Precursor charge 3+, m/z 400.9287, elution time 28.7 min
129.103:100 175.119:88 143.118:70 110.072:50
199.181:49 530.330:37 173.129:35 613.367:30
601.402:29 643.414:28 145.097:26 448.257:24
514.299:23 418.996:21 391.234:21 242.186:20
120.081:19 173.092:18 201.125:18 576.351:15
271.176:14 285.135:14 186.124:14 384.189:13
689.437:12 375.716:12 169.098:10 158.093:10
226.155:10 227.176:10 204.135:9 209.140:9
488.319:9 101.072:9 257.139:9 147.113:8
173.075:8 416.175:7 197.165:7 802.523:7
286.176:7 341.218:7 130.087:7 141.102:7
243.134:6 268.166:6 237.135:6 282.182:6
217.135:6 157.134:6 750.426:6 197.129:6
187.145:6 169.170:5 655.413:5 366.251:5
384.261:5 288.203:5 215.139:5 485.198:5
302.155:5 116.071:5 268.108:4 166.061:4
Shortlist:
1. LITAIIK[Carbamidomethyl]PFK: 40%
Neutral mass: 1199.764 Da
Annotated peaks:
129.103:100(y1-H2O) 175.119:88(?) 143.118:70(?) 110.072:50(?)
199.181:49(a2) 530.330:37(?) 173.129:35(?) 613.367:30(?)
601.402:29(?) 643.414:28(?) 145.097:26(?) 448.257:24(?)
514.299:23(?) 418.996:21(?) 391.234:21(y3) 242.186:20(?)
120.081:19(imm(F)) 173.092:18(?) 201.125:18(?) 576.351:15(y4)
271.176:14(?) 285.135:14(?) 186.124:14(?) 384.189:13(?)
689.437:12(y5) 375.716:12(?) 169.098:10(?) 158.093:10(?)
226.155:10(?) 227.176:10(b2) 204.135:9(?) 209.140:9(?)
488.319:9(?) 101.072:9(?) 257.139:9(?) 147.113:8(y1)
173.075:8(?) 416.175:7(?) 197.165:7(?) 802.523:7(y6)
286.176:7(?) 341.218:7(?) 130.087:7(y1-NH3) 141.102:7(?)
243.134:6(?) 268.166:6(?) 237.135:6(?) 282.182:6(?)
217.135:6(?) 157.134:6(?) 750.426:6(?) 197.129:6(?)
187.145:6(?) 169.170:5(?) 655.413:5(?) 366.251:5(?)
384.261:5(?) 288.203:5(?) 215.139:5(?) 485.198:5(?)
302.155:5(?) 116.071:5(?) 268.108:4(?) 166.061:4(?)

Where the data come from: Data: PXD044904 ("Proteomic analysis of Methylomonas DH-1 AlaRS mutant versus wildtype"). The sample was taken from Methylomonas sp. Sample details: strain: DH-1; material: cells; medium: nitrate mineral salts medium with 20% methane. The proteins had been digested by trypsin. Run on Q Exactive Plus, fragmented with HCD.